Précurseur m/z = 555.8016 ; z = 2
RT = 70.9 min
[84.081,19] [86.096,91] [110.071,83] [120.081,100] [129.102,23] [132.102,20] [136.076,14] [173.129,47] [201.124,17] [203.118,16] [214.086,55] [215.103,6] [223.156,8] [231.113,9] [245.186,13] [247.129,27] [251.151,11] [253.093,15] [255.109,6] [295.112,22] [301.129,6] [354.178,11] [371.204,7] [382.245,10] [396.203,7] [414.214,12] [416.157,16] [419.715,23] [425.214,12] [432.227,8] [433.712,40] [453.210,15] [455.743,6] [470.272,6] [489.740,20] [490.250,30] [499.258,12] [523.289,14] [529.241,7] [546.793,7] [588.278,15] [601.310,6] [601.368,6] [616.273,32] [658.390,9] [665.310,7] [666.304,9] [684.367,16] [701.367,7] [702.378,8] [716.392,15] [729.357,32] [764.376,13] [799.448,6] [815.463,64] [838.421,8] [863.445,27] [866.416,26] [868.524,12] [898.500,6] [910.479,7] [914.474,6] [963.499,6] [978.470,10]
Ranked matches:
  SLDHYIHLI, very strong
Modified residues: none
Theoretical neutral mass: 1109.5869 Da
Explained intensity: 50%
Cleavages seen: 6 of 8
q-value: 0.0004
From protein: Chemerin-like receptor 2 (CMKLR2, P46091)
Protein positions: 132-140
Ions assigned: {"86.096": "Imm-L/I", "110.071": "Imm-H", "132.102": "y1", "136.076": "Imm-Y", "173.129": "a2", "201.124": "b2", "223.156": "internal IH-CO", "245.186": "y2", "251.151": "internal IH", "253.093": "internal DH", "301.129": "internal HY", "382.245": "y3", "414.214": "internal HYI", "416.157": "internal DHY", "425.214": "a4", "433.712": "b7^2+", "453.210": "b4", "455.743": "y7^2+", "490.250": "b8^2+", "529.241": "internal LDHY", "546.793": "prec-H2O^2+", "588.278": "a5", "616.273": "b5", "658.390": "y5", "701.367": "a6", "729.357": "b6", "838.421": "a7", "866.416": "b7", "910.479": "y7"}
Looks chimeric with: FM(+15.99)VDRVVDL (2+), giving y2 247.129, b2 295.112, y5 601.368, b5 665.310, y6 716.392, b6 764.376, y7 815.463, b7 863.445, b8 978.470

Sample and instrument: In terms of species, the sample is from Homo sapiens. Recorded for this sample: run type: fraction series; strain: SK-N-MC expressing HLA-A*02:01; material: cells; health: Ewing sarcoma; treatment: interferon gamma; dose: 100 IU/mL; time: 24 h; extract: HLA class I peptides (bb7.2 immunoprecipitation); fraction: 7. Protease digestion: not performed. Which instrument and fragmentation? Orbitrap Fusion and HCD.